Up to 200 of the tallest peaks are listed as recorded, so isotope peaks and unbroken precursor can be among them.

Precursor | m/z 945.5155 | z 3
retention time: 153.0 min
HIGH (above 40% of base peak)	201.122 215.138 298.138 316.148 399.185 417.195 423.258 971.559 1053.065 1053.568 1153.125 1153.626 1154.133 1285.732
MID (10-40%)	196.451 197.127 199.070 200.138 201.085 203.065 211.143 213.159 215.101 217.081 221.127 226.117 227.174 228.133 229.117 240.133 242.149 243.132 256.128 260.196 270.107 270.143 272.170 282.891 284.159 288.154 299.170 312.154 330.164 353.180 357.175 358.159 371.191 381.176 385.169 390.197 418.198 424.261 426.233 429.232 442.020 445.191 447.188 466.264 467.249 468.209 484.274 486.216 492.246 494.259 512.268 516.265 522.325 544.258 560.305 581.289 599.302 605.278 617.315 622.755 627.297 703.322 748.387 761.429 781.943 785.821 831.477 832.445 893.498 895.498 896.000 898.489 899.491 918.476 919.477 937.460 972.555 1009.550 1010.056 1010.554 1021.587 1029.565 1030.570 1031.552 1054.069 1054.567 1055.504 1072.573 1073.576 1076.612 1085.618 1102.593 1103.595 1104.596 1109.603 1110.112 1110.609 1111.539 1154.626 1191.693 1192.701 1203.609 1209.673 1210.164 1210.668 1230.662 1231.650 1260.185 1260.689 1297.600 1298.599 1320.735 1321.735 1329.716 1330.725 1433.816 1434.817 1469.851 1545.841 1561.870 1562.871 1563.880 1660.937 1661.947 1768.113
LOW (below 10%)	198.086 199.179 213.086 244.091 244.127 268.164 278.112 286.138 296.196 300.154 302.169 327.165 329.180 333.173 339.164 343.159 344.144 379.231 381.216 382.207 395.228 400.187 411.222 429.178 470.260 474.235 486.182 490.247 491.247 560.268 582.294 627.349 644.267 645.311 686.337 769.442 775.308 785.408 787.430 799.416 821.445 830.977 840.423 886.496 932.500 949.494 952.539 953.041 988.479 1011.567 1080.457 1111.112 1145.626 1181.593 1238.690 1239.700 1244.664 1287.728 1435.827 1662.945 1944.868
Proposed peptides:
1) DSLTLSISDLEVQIEGLKEELVYLK (99%)
PTMs: none
Chemical formula: C127H212N28O44
Calculated monoisotopic mass: 2833.5212 Da
Precursor error: +1.2 ppm
Intensity explained: 47%
Cleavages seen: 18 of 24
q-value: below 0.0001
Protein match: Keratin 99 (LOC115581206, A0A671TU92)
Measured neutral mass: 2833.525 Da
Order not shown by the fragments: D1-S2, D9-L10, G16-L17, E19-L21, L24-K25
Interpreted peaks:
260.196  y2
423.258  y3
522.325  y4
893.498  y7
1021.587  y8
1191.693  y10
1320.735  y11
1433.816  y12
1561.870  y13
1660.937  y14
830.977  y14^2
895.498  y15^2
1009.550  y17^2
1053.065  y18^2
1109.603  y19^2
1153.125  y20^2
1209.673  y21^2
1260.185  y22^2
203.065  b2
316.148  b3
417.195  b4
617.315  b6
886.496  y15-H2O^2
298.138  b3-H2O
399.185  b4-H2O
512.268  b5-H2O
599.302  b6-H2O
799.416  b8-H2O
288.154  a3
284.159  internal SLT-H2O
300.154  internal IEG
302.169  internal SLT
339.164  internal EVQ-H2O
353.180  internal QIE-H2O
357.175  internal EVQ
358.159  internal DLE
371.191  internal QIE
429.232  internal ISDL
445.191  internal SDLE
470.260  internal LEVQ
400.187  b4-H2O iso1
418.198  b4 iso1
424.261  y3 iso1
831.477  y14^2 iso1
896.000  y15^2 iso1
1010.056  y17^2 iso1
1010.554  y17^2 iso2
1053.568  y18^2 iso1
1054.069  y18^2 iso2
1054.567  y18^2 iso3
1110.112  y19^2 iso1
1110.609  y19^2 iso2
1111.112  y19^2 iso3
1153.626  y20^2 iso1
1154.133  y20^2 iso2
1154.626  y20^2 iso3
1192.701  y10 iso1
1260.689  y22^2 iso1
1321.735  y11 iso1
1434.817  y12 iso1
1435.827  y12 iso2
1562.871  y13 iso1
1563.880  y13 iso2
1661.947  y14 iso1
1662.945  y14 iso2

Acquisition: Origin (species): Sparus aurata. The sample: material: skin mucus; treatment: hypoxia. Proteolysis: trypsin. Source instrument: Q Exactive.